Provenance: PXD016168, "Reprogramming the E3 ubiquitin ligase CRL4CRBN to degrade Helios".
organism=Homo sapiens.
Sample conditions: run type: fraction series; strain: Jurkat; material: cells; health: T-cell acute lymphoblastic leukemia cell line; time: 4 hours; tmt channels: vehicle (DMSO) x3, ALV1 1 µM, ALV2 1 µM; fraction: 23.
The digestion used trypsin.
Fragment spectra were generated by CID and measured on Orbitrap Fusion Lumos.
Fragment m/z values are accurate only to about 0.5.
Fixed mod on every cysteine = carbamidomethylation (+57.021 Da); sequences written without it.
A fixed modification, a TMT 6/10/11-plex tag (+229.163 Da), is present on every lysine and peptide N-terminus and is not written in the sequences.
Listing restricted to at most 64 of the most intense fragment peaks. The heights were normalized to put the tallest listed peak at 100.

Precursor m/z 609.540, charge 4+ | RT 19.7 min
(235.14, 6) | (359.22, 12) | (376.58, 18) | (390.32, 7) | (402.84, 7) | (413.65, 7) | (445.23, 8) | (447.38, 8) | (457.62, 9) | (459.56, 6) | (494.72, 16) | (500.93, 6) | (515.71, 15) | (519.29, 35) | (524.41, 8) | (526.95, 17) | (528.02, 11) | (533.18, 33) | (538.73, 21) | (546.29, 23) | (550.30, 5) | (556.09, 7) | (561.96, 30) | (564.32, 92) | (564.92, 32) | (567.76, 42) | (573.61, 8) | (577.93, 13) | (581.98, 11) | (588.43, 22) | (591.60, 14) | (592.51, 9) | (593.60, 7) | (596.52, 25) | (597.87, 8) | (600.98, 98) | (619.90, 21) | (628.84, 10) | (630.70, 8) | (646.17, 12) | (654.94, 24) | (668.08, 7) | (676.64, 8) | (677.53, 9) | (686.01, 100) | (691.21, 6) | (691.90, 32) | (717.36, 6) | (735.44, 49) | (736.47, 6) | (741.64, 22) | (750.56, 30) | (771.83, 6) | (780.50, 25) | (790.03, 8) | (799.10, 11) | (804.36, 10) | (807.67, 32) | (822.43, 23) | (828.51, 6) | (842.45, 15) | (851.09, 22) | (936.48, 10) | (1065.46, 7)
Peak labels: 390.32 [y3]; 546.29 [y5]; 780.50 [y7]; 447.38 [y8^2]; 564.32 [y10^2]; 628.84 [y11^2]; 686.01 [y12^2]; 457.62 [y12^3]; 750.56 [y13^2]; 807.67 [y14^2]; 538.73 [y14^3]; 851.09 [y15^2]; 567.76 [y15^3]; 519.29 [b3]; 735.44 [b5]; 822.43 [b6]; 936.48 [b7]; 1065.46 [b8]; 654.94 [b10^2]; 771.83 [b12^2]; 828.51 [b13^2]; 630.70 [b15^3]; 619.90 [y11-H2O^2]; 588.43 [b4-H2O]; 717.36 [b5-H2O]; 804.36 [b6-H2O]; 736.47 [b5 13C]
Interpretation: SSDSESNENEPHLPHGVSQR (99%)
Modifications: only the fixed ones
Molecular formula: C96[13C]4H156N31[15N]O39
Theoretical neutral mass: 2434.1312 Da
Cleavages seen: 11 of 19
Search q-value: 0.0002
Residues whose order the peaks leave open: S1-D3, S4-E5, P11-H12, P14-H15, G16-V17, S18-R20